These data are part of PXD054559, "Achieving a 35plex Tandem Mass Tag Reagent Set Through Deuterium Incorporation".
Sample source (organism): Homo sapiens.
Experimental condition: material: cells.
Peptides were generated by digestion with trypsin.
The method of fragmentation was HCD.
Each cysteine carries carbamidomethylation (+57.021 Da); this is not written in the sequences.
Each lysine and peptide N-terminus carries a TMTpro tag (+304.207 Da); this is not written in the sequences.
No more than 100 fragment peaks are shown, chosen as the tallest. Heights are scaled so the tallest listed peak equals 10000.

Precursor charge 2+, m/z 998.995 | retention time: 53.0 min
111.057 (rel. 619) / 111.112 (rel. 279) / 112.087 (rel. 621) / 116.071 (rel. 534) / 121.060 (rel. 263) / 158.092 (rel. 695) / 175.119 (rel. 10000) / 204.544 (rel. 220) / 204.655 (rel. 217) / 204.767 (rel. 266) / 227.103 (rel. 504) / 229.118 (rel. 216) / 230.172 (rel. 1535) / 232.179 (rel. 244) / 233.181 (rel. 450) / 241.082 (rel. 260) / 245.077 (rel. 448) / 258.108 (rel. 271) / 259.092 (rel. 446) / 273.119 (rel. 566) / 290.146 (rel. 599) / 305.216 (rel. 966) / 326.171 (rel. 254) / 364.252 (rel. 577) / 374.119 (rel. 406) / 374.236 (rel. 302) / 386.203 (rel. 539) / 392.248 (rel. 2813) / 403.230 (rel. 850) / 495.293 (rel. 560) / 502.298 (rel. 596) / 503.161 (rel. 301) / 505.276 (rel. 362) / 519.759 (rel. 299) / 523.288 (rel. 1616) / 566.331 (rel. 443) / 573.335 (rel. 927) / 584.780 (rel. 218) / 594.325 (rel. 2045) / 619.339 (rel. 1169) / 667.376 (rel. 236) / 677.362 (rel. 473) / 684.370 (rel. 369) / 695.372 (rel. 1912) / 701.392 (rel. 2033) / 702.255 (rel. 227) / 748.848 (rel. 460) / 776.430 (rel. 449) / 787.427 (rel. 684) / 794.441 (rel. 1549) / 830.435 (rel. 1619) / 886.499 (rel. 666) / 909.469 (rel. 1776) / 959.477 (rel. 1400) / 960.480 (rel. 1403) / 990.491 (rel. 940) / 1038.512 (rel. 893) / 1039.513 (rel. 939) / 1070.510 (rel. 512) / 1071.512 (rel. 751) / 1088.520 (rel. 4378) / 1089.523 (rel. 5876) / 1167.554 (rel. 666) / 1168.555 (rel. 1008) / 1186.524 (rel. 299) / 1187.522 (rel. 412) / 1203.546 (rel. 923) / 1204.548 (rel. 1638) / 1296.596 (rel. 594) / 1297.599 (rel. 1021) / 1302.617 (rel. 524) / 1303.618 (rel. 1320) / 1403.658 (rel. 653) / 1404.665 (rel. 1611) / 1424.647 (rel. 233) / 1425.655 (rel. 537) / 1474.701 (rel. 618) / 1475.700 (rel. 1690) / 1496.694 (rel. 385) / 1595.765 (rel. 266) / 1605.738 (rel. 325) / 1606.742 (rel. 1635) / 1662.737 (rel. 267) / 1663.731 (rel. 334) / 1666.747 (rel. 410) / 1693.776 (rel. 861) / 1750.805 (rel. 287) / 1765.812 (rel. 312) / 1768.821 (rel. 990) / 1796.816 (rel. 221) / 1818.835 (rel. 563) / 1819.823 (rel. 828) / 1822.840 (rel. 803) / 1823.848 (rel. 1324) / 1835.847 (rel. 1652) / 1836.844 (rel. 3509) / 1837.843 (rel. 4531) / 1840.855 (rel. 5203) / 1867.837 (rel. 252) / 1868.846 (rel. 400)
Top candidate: SMATVDEEEQAVLDR
Estimated probability: 99%
PTMs: only the fixed ones | Intensity explained: 57% | Bond coverage: 14 of 14 | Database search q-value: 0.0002 | Protein: NudC domain-containing protein 3 (NUDCD3, Q8IVD9) | Protein positions: 293-307 | Organism: Homo sapiens | Order not shown by the fragments: none
Peak assignments: y(1) 175.12, y(9) isotope 1089.52, y(9) 1088.52, b(1) 392.25, b(3) 594.33, y(6) 701.39, b(4) 695.37, b(6) 909.47, y(7) 830.44, b(2) 523.29, b(5) 794.44, y(8) isotope 960.48, y(8) 959.48, whole tag 305.22, prec-NH3++ 990.49, b(7) isotope 1039.51, y(5) 573.34, y(10) 1203.55, b(7) 1038.51, y(3) 403.23, y(1)-NH3 158.09, b(8) 1167.55, y(12) 1403.66, imm(R-NH3) 112.09, y(13) 1474.70, y(2) 290.15, y(4) 502.30, b(9) 1296.60, a(1) 364.25, y(2)-NH3 273.12, a(2) 495.29, y(3)-NH3 386.20, y(11) 1302.62, y(9)-H2O 1070.51, b(4)-H2O 677.36, b(5)-H2O 776.43, internal DE 245.08, internal EE 259.09, a(3) 566.33, y(10)-NH3 isotope 1187.52, internal DEE 374.12, y(6)-NH3 684.37, b(2)-H2O 505.28, y(14) 1605.74, internal DEEE 503.16, y(10)-NH3 1186.52, internal EQ 258.11, internal EE-H2O 241.08, a(4) 667.38, b(10) 1424.65, internal LD 229.12